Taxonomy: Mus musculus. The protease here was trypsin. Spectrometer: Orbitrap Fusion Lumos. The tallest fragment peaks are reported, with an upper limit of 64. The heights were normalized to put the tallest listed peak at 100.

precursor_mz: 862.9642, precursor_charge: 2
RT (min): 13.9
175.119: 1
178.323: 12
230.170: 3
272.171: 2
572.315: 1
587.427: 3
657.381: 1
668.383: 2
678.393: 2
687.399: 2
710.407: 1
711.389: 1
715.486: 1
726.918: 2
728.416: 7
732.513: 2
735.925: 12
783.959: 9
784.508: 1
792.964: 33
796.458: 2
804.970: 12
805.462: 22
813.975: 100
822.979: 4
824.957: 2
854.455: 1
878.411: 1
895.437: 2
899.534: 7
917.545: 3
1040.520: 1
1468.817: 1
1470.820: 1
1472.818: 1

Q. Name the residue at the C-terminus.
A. R, arginine.

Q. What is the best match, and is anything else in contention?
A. [+229.1629]-K[+229.1629]AGS[+79.9663]DAAASRPR, probability 0.99

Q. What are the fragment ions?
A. 175.119 -> y1+, 272.171 -> y2+, 657.381 -> y6+, 728.416 -> y7+, 587.427 -> b1+, 715.486 -> b3+, 710.407 -> y7-H2O+, 711.389 -> y7-NH3+, 1040.520 -> y11-H3PO4+, 784.508 -> b4-H3PO4+, 899.534 -> b5-H3PO4+, 678.393 -> b10-H3PO4++, 726.918 -> b11-H3PO4++, 813.975 -> prec-H3PO4++, 854.455 -> prec-NH3++, 230.170 -> whole tag

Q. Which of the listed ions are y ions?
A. y1, y2, y6 and y7.

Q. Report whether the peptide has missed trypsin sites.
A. Cleavage did not occur after K1; the total is 1.

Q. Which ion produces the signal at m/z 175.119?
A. m/z: 175.119 | Ion: y1+ | Description: the last residue (R), charge 1+